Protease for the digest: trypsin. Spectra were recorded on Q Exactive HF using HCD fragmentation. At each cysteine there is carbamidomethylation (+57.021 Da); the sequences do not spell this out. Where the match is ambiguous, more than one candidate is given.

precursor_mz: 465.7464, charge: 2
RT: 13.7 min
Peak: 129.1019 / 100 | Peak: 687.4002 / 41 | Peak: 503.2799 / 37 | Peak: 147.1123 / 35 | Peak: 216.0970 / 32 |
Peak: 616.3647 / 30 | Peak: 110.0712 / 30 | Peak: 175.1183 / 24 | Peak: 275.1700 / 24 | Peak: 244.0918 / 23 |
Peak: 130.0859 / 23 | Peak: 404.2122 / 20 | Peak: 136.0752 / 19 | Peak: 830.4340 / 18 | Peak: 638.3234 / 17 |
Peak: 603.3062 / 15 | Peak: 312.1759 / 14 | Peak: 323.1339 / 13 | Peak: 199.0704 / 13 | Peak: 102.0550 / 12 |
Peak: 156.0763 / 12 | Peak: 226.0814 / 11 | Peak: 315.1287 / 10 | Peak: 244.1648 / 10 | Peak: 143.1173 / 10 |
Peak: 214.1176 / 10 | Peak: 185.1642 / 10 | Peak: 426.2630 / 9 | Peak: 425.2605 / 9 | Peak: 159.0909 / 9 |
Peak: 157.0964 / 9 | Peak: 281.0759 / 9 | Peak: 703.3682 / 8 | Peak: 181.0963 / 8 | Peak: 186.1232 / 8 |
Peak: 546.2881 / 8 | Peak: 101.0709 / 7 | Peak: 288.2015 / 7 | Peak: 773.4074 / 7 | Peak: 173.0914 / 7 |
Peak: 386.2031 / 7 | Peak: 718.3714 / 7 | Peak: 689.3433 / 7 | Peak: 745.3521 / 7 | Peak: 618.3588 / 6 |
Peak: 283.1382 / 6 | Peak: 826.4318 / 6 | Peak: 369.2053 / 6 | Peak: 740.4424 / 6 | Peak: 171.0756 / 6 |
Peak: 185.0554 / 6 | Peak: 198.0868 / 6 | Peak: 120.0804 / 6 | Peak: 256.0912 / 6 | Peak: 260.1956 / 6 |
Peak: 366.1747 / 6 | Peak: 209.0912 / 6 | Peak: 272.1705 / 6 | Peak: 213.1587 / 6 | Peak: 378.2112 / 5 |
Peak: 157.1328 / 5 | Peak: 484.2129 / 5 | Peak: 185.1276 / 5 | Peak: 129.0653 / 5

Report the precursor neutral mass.
The m/z less the proton mass (1.00728), all multiplied by 2, is 929.478 Da.

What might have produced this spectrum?
NEAIVEGAK
Assignment confidence: secure, 99%

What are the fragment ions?
  102.06 E immonium
  129.10 y1-18
  130.09 y1-17
  147.11 y1
  216.10 a2
  226.08 b2-18
  244.09 b2
  275.17 y3
  315.13 b3
  386.20 y4-18
  404.21 y4
  503.28 y5
  616.36 y6
  687.40 y7

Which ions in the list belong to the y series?
y1, y3, y4, y5, y6 and y7.